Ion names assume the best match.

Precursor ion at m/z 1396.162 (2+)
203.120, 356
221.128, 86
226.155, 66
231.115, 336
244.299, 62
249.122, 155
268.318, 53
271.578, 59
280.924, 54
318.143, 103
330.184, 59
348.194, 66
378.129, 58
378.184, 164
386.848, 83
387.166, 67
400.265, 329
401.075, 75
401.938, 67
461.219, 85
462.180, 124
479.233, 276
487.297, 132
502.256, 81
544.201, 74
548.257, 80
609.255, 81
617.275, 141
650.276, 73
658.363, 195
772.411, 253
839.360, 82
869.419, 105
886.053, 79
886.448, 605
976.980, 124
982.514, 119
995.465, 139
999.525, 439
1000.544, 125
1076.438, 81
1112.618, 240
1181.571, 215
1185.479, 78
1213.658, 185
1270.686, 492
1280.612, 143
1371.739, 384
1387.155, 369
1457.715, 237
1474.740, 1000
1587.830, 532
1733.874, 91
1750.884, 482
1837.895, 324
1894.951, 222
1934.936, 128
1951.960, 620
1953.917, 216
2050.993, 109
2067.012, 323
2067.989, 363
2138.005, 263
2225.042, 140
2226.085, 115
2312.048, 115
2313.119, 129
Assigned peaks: 400.27 = y3 +PKR; 487.30 = y4 +S; 658.36 = y6 +GN; 772.41 = y7 +N; 886.45 = y8 +N; 999.53 = y9 +L; 1112.62 = y10 +L; 1213.66 = y11 +T; 1270.69 = y12 +G; 1371.74 = y13 +T; 1474.74 = y14 +C; 1587.83 = y15 +I; 1750.88 = y16 +Y; 1837.90 = y17 +S; 1894.95 = y18 +G; 1951.96 = y19 +G; 2067.01 = y20 +D; 2138.01 = y21 +A; 2225.04 = y22 +S; 2312.05 = y23 +S; 1280.61 = y25++ +FT; 231.12 = b2 +MV; 378.18 = b3 +F; 479.23 = b4 +T; 839.36 = b8; 869.42 = y8-NH3; 982.51 = y9-NH3; 1457.72 = y14-NH3; 1733.87 = y16-NH3; 1934.94 = y19-NH3; 461.22 = b4-H2O; 548.26 = b5-H2O; 1185.48 = b12-H2O; 203.12 = a2; 1387.16 = precursor-NH3++; 221.13 = internal FT-CO; 226.16 = internal PK; 249.12 = internal FT; 348.19 = internal VFT
Ranking:
1) MVFTSSADGGSYICTGTLLNNGNSPKR isolated at M+1 | confident
Modified residues: none; Monoisotopic mass: 2789.3113 Da; Explained intensity: 77%; Residues the ladder does not order: M1-V2, G22-N23, P25-R27

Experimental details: Proteins were subjected to digestion with trypsin. Instrument: Q Exactive (fragmentation by HCD).